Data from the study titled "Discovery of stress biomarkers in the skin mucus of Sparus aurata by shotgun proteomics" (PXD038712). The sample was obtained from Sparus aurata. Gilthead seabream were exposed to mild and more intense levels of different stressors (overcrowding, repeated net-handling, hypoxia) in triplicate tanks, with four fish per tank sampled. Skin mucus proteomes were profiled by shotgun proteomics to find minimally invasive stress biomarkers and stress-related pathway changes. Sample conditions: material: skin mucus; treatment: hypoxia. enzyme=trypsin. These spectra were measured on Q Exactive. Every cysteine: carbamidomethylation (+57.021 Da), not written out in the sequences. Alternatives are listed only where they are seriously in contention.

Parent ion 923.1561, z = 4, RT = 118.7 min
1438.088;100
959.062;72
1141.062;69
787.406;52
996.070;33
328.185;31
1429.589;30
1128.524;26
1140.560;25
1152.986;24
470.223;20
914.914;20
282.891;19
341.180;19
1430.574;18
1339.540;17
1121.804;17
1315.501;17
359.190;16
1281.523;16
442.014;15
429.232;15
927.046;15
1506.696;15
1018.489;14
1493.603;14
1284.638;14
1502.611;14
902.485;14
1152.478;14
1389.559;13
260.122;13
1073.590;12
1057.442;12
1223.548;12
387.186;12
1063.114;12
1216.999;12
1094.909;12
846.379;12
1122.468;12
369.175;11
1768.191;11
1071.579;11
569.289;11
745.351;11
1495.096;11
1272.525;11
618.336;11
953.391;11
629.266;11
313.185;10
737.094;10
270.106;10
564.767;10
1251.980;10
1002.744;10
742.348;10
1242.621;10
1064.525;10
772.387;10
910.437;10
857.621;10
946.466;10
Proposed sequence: DIVTGTVEPTDEECEWHSDREEEEELAEEVK - 90%
Mods: only the fixed ones
Molecular formula: C153H233N39O65S
Calculated mass: 3688.5846 Da
Intensity explained: 40%
Species: Sparus aurata
Interpreted peaks: 946.47 is y8 | 745.35 is y12^2 | 846.38 is y14^2 | 914.91 is y15^2 | 1152.48 is y18^2 | 1217.00 is y19^2 | 1281.52 is y20^2 | 1389.56 is y22^2 | 1438.09 is y23^2 | 959.06 is y23^3 | 1502.61 is y24^2 | 328.19 is b3 | 429.23 is b4 | 1128.52 is b11 | 1272.53 is y20-H2O^2 | 1493.60 is y24-H2O^2 | 569.29 is b6-H2O | 260.12 is internal TGT | 359.19 is internal VTGT | 387.19 is internal GTVE | 1152.99 is y18^2 iso1
Further peaks fit a co-eluting peptide: AYHEQLSVAEITNSCFEPANQMVK, charge 3, m/z 922.76; its peaks: 629.27 is b5 | 742.35 is b6 | 787.41 is y7 | 1223.55 is y10